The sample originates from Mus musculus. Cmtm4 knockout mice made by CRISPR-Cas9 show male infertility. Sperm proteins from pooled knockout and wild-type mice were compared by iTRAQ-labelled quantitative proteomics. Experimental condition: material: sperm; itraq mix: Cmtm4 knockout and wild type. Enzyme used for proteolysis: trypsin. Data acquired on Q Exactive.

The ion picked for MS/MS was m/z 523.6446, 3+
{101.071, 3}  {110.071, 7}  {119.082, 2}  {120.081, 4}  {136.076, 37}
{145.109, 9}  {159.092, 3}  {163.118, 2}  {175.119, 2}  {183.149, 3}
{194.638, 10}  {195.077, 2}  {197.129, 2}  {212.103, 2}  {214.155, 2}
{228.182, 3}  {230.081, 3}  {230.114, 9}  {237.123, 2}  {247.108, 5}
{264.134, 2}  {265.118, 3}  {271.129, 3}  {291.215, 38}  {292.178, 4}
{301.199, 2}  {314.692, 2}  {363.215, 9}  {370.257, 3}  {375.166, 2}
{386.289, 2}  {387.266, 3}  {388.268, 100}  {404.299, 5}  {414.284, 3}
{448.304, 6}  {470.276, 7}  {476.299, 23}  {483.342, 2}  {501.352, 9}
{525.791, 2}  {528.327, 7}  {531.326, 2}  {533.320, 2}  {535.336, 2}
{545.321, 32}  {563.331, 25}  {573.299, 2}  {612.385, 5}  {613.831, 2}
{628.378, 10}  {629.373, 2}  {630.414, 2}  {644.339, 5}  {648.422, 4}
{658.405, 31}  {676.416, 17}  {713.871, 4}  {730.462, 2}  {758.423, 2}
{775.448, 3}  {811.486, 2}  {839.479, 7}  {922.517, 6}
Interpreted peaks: {"Imm-Q": 101.071, "Imm-F": 120.081, "Imm-Y": 136.076, "whole tag": 145.109, "y2++": 194.638, "internal TQ-H2O": 212.103, "internal TQ": 230.114, "internal YT-CO": 237.123, "internal YT-H2O": 247.108, "internal YT": 265.118, "y1": 291.215, "b1": 292.178, "b2": 363.215, "y2-H2O": 370.257, "y2": 388.268, "a3": 448.304, "b3": 476.299, "y3-H2O": 483.342, "y3": 501.352, "a4": 535.336, "b4-H2O": 545.321, "b4": 563.331, "y4-NH3": 612.385, "a5": 648.422, "b5-H2O": 658.405, "b5": 676.416, "y5": 730.462, "a6": 811.486, "b6": 839.479, "b7-H2O": 922.517}
Sequences that fit: {"(itraq4)-FALSLYTQLPK(itraq4)": "confident, 99%"}
Intensity explained: 79%; Cleavages seen: 9 of 10; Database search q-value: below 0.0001; Organism: Mus musculus; Neutral mass: 1567.912 Da; Residues the ladder does not order: T7-Q8